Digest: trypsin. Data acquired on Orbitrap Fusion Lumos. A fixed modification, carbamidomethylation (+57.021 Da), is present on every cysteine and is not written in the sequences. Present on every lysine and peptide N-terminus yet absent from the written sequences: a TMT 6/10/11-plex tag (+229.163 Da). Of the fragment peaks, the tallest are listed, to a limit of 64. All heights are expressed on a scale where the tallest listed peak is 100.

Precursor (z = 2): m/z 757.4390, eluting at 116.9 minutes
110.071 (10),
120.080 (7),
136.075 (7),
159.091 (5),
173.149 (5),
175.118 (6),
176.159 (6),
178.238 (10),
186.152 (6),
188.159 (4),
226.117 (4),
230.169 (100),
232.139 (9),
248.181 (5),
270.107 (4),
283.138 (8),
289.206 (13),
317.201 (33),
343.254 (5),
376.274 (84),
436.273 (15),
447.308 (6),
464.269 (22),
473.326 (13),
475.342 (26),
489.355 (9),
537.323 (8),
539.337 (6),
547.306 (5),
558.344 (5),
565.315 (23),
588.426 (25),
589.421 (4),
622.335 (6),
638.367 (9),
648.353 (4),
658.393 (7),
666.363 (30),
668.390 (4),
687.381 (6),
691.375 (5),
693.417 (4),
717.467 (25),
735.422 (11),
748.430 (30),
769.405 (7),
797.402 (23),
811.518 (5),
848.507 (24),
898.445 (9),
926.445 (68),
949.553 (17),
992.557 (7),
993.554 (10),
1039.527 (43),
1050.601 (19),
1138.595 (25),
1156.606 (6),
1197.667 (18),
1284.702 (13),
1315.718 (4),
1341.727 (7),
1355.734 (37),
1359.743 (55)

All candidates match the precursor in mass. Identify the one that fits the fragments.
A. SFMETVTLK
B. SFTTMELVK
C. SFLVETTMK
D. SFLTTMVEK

Answer: B
Matched b and y ions stand at 7 for A, 16 for B, 6 for C and 7 for D.

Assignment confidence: 0.99
Ion assignments:
- y1 +K, 376.274
- y2 +V, 475.342
- y3 +L, 588.426
- y4 +E, 717.467
- y5 +M, 848.507
- y6 +T, 949.553
- y7 +T, 1050.601
- y8 +F, 1197.667
- b1 +S, 317.201
- b2 +F, 464.269
- b3 +T, 565.315
- b4 +T, 666.363
- b5 +M, 797.402
- b6 +E, 926.445
- b7 +L, 1039.527
- b8 +V, 1138.595
- b3-H2O, 547.306
- b4-H2O, 648.353
- a1, 289.206
- a2, 436.273
- a3, 537.323
- a4, 638.367
- a5, 769.405
- a6, 898.445
- prec-H2O++, 748.430
- imm F, 120.080
- cleaved tag, 230.169